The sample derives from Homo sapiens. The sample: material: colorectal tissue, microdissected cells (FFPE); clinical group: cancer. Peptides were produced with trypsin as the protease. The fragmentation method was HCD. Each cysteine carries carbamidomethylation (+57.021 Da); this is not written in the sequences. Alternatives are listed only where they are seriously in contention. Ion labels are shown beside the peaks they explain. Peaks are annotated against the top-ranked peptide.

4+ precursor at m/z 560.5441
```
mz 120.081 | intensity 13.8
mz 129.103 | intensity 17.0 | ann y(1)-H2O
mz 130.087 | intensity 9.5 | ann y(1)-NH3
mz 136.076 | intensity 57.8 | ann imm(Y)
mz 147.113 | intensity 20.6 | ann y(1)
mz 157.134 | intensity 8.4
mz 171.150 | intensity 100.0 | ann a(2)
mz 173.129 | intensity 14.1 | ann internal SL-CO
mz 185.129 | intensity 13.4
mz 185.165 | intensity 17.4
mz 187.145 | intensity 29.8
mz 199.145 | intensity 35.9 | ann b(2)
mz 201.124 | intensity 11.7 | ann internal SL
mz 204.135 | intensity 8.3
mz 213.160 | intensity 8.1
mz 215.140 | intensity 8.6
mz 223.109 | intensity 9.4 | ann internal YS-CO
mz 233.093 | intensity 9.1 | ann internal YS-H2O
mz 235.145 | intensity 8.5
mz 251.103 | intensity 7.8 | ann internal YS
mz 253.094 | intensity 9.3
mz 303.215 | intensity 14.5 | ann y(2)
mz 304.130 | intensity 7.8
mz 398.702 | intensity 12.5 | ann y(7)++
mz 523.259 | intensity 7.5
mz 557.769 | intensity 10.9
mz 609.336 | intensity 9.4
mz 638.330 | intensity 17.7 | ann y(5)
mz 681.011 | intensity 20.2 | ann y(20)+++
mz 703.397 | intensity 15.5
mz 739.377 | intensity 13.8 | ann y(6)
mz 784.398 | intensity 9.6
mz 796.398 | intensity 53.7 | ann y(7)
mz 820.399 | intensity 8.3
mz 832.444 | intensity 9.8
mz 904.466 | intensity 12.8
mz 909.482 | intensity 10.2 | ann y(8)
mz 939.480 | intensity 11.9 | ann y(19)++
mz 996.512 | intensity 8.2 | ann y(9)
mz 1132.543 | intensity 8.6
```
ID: VVYSAPRSTGPGASLGTGYDRK (high)
Modified residues: none; Bond coverage: 9 of 21; Protein match: Claudin-3 (CLDN3, O15551); Protein's organism: Homo sapiens